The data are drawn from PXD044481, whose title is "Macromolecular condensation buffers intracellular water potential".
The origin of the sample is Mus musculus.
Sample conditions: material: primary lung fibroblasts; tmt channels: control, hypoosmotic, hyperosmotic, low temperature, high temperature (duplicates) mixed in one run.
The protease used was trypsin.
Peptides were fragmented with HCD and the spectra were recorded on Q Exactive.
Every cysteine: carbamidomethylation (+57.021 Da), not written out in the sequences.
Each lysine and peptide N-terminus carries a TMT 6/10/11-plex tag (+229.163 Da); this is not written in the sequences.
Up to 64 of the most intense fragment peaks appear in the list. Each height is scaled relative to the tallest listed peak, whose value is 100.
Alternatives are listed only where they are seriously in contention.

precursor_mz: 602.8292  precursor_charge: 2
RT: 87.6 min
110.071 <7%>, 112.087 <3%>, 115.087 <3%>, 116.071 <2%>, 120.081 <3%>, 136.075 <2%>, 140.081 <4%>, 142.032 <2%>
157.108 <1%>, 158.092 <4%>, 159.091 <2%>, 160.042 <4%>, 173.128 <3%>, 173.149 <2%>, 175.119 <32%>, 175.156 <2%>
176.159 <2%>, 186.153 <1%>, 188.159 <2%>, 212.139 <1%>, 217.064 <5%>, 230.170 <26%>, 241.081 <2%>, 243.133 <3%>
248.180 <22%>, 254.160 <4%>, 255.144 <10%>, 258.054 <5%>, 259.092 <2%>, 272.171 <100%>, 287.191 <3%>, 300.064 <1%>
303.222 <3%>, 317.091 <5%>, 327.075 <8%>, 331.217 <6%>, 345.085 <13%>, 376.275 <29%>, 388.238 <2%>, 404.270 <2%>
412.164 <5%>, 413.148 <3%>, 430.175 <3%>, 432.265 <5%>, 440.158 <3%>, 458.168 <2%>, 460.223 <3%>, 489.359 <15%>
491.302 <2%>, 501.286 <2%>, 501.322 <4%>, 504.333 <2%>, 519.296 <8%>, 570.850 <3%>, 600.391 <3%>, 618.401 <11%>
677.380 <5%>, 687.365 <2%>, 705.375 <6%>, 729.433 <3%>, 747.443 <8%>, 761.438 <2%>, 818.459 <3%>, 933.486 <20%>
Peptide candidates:
* TTSWLDPR	moderate, 80%
* TTSWIDPR	very weak, 15%
Observed mass: 1203.644 Da
Fragment annotation, assuming the first: 112.087 R-NH3 immonium, 157.108 y1-H2O, 158.092 y1-NH3, 159.091 W immonium, 175.119 y1, 230.170 intact tag, 254.160 y2-H2O, 255.144 y2-NH3, 272.171 y2, 303.222 a1, 331.217 b1, 404.270 a2, 432.265 b2, 491.302 a3, 501.286 b3-H2O, 519.296 b3, 677.380 a4, 687.365 b4-H2O, 705.375 b4, 818.459 b5, 933.486 b6